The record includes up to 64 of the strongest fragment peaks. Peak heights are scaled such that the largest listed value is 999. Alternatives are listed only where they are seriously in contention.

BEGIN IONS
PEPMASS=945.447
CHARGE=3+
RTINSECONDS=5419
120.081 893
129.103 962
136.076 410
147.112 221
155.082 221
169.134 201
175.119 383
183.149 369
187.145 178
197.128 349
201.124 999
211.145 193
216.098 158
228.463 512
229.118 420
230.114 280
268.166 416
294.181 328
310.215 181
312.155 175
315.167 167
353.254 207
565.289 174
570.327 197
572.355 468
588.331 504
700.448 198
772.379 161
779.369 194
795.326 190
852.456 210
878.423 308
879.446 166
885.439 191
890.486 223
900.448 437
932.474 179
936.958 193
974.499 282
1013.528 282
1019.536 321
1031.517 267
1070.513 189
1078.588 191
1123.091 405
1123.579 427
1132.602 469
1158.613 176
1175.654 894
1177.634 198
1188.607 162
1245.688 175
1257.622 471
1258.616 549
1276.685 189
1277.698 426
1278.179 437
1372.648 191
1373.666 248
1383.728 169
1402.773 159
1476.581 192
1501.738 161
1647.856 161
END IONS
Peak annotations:
- immonium F, 120.08
- y1-H2O, 129.10
- y1, 147.11
- b14²⁺, 795.33
- y8, 890.49
- y16²⁺, 932.47
- y9, 1019.54
- y10, 1132.60
- y11, 1245.69
Candidate sequences:
1) DSSSNHVDEFEDNLLIESDVIDITK	0.90
Explained intensity: 18%
Source protein: Histone-lysine N-methyltransferase SETDB2 (SETDB2, Q96T68)
Order not shown by the fragments: D1-E9, F10-L14, S18-T24

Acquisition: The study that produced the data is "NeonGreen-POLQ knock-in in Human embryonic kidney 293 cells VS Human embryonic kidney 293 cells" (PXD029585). This one is from Homo sapiens. Sample conditions: strain: HEK-293T; material: nuclear extract; extract: mNeonGreen-Trap immunoprecipitation. Proteolysis: trypsin. Measured on Orbitrap Exploris 480 (HCD).